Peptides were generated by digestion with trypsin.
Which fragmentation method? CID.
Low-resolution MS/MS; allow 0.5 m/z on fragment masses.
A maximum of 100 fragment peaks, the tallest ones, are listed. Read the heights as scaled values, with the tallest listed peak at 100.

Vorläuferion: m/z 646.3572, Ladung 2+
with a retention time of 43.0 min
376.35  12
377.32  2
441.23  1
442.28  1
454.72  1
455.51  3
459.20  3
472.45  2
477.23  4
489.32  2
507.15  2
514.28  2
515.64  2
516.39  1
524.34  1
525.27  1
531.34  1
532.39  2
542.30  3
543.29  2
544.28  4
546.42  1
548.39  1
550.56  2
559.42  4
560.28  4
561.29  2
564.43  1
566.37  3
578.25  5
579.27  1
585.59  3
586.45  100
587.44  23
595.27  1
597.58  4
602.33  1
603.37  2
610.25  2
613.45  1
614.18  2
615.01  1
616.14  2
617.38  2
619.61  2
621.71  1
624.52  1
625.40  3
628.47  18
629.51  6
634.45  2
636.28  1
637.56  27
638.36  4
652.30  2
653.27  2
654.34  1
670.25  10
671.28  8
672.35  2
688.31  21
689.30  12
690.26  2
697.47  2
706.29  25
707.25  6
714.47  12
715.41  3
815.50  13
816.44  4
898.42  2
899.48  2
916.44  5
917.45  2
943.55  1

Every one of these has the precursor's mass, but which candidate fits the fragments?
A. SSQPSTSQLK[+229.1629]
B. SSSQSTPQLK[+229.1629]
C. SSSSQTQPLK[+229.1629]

(C)

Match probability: 0.99
Marked peaks:
376.35  y1
586.45  y3
714.47  y4
815.50  y5
559.42  y8(2+)
477.23  b5
578.25  b6
706.29  b7
916.44  b9
459.20  b5-H2O
560.28  b6-H2O
688.31  b7-H2O
637.56  precursor-H2O(2+)
377.32  y1 iso1
579.27  b6 iso1
587.44  y3 iso1
707.25  b7 iso1
715.41  y4 iso1
816.44  y5 iso1
917.45  b9 iso1